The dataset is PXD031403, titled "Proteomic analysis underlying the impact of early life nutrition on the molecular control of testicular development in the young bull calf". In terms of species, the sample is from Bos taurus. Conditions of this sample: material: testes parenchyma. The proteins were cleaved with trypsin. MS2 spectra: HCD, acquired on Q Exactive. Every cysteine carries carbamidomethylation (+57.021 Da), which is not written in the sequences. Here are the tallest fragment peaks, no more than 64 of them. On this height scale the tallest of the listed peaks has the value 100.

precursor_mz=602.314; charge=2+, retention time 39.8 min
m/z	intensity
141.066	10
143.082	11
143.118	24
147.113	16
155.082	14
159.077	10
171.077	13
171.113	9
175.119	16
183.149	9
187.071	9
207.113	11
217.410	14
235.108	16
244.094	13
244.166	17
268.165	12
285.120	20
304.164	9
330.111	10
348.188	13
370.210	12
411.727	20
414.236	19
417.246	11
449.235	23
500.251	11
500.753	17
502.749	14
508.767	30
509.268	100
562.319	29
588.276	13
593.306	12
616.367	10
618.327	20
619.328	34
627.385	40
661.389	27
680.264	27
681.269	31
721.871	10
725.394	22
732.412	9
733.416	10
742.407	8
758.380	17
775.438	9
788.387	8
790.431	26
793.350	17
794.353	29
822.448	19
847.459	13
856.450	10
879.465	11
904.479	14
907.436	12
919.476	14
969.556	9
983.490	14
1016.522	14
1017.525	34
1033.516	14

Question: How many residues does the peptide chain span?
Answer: It has 12 residues.

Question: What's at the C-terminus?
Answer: Residue: lysine (K).

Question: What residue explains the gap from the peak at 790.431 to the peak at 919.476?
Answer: For a gap of 129.045, the match is glutamate (E), with residue mass 129.043.

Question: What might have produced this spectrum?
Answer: {"GLNEEVITGSGK": "99%"}

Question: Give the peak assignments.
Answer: 147.113: y1; 348.188: y4; 449.235: y5; 562.319: y6; 661.389: y7; 790.431: y8; 919.476: y9; 1033.516: y10; 171.113: b2; 856.450: b8; 143.118: a2; 593.306: precursor-H2O(2+)

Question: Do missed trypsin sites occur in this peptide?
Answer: No missed sites.

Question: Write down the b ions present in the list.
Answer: b2 and b8.

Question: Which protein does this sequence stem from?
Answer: Probable ATP-dependent RNA helicase DDX4 (DDX4, Q5W5U4), residues 215 to 226 (shared; other genes: 1).